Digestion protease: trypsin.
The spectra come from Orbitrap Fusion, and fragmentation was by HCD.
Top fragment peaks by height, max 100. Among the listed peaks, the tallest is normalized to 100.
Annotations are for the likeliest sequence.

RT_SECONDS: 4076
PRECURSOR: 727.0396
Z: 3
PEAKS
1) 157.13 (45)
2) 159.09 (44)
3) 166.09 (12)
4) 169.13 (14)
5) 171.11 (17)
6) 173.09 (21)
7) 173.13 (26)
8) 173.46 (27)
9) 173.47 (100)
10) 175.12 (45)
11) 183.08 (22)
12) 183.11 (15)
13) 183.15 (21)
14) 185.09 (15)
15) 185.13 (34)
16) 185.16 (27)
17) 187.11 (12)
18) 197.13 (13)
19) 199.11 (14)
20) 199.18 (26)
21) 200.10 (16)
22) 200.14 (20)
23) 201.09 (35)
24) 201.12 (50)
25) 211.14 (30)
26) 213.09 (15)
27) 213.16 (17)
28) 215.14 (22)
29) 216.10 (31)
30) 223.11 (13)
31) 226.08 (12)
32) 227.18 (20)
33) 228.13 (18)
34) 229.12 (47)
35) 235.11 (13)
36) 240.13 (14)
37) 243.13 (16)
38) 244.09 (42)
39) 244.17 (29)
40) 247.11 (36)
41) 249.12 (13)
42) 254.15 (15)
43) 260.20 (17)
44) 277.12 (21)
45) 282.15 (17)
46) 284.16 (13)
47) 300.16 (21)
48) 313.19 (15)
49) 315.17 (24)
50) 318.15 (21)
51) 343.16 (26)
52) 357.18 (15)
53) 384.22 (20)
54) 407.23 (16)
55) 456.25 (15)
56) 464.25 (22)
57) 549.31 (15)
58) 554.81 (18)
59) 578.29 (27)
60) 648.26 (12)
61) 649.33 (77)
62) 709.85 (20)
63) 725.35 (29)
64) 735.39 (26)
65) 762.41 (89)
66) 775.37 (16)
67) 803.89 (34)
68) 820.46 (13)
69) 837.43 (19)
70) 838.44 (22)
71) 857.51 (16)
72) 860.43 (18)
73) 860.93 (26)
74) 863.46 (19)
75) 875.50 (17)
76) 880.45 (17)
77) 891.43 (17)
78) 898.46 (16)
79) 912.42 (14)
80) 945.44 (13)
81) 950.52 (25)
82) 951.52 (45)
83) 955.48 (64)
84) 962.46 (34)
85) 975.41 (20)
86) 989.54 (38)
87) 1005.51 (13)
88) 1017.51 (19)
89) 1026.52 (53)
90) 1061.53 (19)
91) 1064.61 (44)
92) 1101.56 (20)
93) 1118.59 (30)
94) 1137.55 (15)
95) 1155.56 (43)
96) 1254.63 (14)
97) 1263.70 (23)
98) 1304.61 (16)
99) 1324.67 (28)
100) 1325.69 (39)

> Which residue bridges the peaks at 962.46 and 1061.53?
The gap amounts to 99.07; the matching residue is valine (V) at residue mass 99.07.

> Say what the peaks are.
y3 +PYK 407.23
y4 +G 464.25
y5 +N 578.29
y6 +A 649.33
y7 +L 762.41
y8 +L 875.50
y9 +N 989.54
y10 +E 1118.59
b3 +EKG 315.17
b8 891.43
b9 +A 962.46
b10 +V 1061.53
b12 +EN 1304.61
y10-NH3 1101.56
b2-H2O 240.13
b9-NH3 945.44

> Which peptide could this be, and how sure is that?
- EKGDQYGLAVENLLANGPYK | very strong

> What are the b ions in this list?
b3, b8, b9, b10 and b12.

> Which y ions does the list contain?
y3, y4, y5, y6, y7, y8, y9 and y10.

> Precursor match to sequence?
The computed m/z is 727.0392; the error is therefore +0.6 ppm.

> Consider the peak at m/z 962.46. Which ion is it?
The ion b9 gives the peak at m/z 962.46; it corresponds to the first 9 residues (EKGDQYGLA), charge 1+.